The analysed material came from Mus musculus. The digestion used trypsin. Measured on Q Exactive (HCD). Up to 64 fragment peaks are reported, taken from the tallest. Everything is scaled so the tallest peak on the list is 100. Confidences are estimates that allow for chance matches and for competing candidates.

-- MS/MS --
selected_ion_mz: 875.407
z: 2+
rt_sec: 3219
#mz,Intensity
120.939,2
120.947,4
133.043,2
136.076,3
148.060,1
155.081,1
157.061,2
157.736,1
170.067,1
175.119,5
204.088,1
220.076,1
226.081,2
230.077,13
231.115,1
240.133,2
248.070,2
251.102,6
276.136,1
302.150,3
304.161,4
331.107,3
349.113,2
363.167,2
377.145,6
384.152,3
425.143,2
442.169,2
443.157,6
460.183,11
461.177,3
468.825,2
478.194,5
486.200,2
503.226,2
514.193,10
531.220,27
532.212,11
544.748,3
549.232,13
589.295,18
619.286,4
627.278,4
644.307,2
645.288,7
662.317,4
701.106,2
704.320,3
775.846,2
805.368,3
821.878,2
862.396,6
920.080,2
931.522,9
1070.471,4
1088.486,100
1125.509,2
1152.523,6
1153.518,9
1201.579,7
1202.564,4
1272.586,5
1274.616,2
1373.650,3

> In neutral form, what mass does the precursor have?
Neutral mass = 2 × (m/z − 1.00728) = 1748.799 Da.

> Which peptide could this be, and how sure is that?
1. DNFTAIPEGTN[Deamidated]GVEER [confident, 99%]

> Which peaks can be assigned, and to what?
- y(10), 1088.486
- b(5)-H2O, 531.220
- y(5), 589.295
- b(2), 230.077
- b(5), 549.232
- b(4)-H2O, 460.183
- b(6)-NH3, 645.288
- y(11), 1201.579
- b(3), 377.145
- y(8), 862.396
- y(1), 175.119
- b(4), 478.194
- b(6), 662.317
- y(2), 304.161
- y(10)-H2O, 1070.471
- y(10)++, 544.748
- y(13), 1373.650
- y(7), 805.368
- y(6), 704.320
- b(6)-H2O, 644.307
- internal NFT, 363.167

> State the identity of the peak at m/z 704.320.
m/z: 704.320 | Ion: y(6) | Description: the last 6 residues (NGVEER), charge 1+